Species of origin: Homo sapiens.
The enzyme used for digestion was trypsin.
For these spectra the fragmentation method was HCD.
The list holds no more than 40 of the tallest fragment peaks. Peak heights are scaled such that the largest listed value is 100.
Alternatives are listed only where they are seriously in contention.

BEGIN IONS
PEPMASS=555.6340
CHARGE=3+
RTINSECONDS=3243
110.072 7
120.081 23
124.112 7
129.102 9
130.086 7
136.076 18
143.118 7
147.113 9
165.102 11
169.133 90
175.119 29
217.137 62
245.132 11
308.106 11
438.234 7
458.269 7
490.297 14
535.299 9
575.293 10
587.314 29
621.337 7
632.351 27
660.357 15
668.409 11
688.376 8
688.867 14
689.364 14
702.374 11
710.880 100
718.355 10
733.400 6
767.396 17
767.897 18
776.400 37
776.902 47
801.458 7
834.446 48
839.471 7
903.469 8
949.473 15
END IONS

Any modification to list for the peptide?
Yes, the peptide is modified: deamidation on N7.

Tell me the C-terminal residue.
Residue: arginine (R).

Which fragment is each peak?
120.081	imm F
175.119	y1
217.137	a2
245.132	b2
535.299	y4
632.351	y5
660.357	y11 2+
702.374	y12-NH3 2+
710.880	y12 2+
733.400	y6
767.396	y13-H2O 2+
767.897	y13-H2O 2+ M+1
776.400	y13 2+
776.902	y13 2+ M+1
834.446	y7
949.473	y8

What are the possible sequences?
LMTTLRN(deam)TTPNFVR
Conf.: 99%

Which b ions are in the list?
b2.

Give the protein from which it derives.
Myosin-11 (MYH11, P35749), residues 664 to 677.

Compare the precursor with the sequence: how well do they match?
The m/z should be 555.6311 in theory, so the error is +5.2 ppm.

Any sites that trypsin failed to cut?
Cleavage was missed after R6, for a total of 1.